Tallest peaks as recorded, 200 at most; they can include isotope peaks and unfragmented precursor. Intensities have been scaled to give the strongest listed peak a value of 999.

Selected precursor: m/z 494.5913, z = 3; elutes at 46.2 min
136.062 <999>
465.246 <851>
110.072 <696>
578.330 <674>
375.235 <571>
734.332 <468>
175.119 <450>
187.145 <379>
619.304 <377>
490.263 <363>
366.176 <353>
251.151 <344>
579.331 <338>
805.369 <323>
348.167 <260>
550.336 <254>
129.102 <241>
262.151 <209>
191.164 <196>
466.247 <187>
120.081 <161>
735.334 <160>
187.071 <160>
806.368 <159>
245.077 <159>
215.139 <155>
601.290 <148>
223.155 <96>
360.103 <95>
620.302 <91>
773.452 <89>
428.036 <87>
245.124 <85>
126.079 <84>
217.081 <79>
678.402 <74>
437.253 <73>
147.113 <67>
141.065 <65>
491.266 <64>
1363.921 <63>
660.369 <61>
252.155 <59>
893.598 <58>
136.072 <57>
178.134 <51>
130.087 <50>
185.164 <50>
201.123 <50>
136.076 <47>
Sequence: HLDVLVADEDLSR
Estimated probability: 99%
Alternatives: none in contention
Modified residues: none; Chemical formula: C63H104N18O23; Calculated monoisotopic mass: 1480.7522 Da; Precursor error: -0.1 ppm; Source protein: ATP-dependent protease ATPase subunit HslU (hslU, A6TGC1); Location: 429-441; Neutral mass: 1480.752 Da; Stretches of unproven order: H1-L2
Annotated peaks: imm H at 110.072, b(2)++ at 126.079, y(1) at 175.119, internal-AD at 187.071, internal-LS at 201.123, internal-DE-CO at 217.081, a(2) at 223.155, internal-DE at 245.077, y(2)-NH3 at 245.124, b(2) at 251.151, b(2) 13C at 252.155, y(2) at 262.151, b(3)-H2O at 348.167, internal-DED at 360.103, b(3) at 366.176, y(3) at 375.235, a(4) at 437.253, b(4) at 465.246, b(4) 13C at 466.247, y(4) at 490.263, y(4) 13C at 491.266, a(5) at 550.336, b(5) at 578.330, b(5) 13C at 579.331, y(5)-H2O at 601.290, y(5) at 619.304, y(5) 13C at 620.302, y(6) at 734.332, y(6) 13C at 735.334, y(7) at 805.369, y(7) 13C at 806.368

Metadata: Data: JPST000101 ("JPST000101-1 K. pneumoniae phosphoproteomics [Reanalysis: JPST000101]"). Species of origin: Klebsiella pneumoniae. Phosphoproteomics of bacteria using a phosphopeptide enrichment protocol designed to identify over 1000 phosphopeptides from a single bacterial sample, used to define serine/threonine phosphorylation motifs. Experimental condition: extract: phosphopeptide enrichment. Digestion of the proteins employed trypsin. These spectra were measured on TripleTOF 5600.